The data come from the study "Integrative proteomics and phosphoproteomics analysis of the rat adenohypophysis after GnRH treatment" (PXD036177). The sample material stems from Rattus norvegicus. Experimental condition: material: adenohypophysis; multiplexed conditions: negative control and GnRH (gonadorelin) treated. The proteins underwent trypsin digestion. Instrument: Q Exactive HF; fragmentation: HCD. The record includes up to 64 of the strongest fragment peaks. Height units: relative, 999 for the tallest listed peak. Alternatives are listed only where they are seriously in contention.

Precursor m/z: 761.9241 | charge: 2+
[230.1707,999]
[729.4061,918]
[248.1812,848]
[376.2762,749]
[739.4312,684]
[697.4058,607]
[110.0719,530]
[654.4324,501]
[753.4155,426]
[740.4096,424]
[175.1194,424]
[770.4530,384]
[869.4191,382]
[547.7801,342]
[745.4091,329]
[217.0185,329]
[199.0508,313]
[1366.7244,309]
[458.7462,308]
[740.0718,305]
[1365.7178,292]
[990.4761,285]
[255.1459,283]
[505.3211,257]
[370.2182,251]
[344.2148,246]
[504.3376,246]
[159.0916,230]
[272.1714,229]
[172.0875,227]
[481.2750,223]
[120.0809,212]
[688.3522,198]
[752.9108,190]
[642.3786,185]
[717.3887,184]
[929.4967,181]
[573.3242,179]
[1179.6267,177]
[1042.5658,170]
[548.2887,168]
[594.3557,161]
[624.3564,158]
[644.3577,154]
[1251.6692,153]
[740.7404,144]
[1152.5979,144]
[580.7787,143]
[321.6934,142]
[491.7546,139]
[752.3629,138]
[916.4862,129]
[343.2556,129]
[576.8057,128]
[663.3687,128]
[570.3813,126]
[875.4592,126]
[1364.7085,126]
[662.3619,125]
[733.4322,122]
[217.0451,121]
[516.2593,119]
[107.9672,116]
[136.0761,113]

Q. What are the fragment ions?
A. {"175.1194": "y1", "272.1714": "y2", "654.4324": "y6", "929.4967": "y8", "1042.5658": "y9", "1179.6267": "y10", "344.2148": "b1", "481.2750": "b2", "594.3557": "b3", "869.4191": "b5", "491.7546": "b6 2+", "548.2887": "b7 2+", "1152.5979": "b8", "576.8057": "b8 2+", "1251.6692": "b9", "255.1459": "y2-NH3", "752.9108": "precursor-H2O 2+", "753.4155": "precursor-NH3 2+", "110.0719": "immonium H", "230.1707": "tag ion"}

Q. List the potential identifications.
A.
1) [TMT6plex]-NHLC[Carbamidomethyl]DLLGVPR (very high, 99%)

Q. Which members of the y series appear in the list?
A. y1, y2, y6, y8, y9 and y10.

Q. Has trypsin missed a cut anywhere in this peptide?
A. None present.

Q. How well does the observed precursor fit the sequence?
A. The m/z should be 761.9217 in theory, so the error is +3.1 ppm.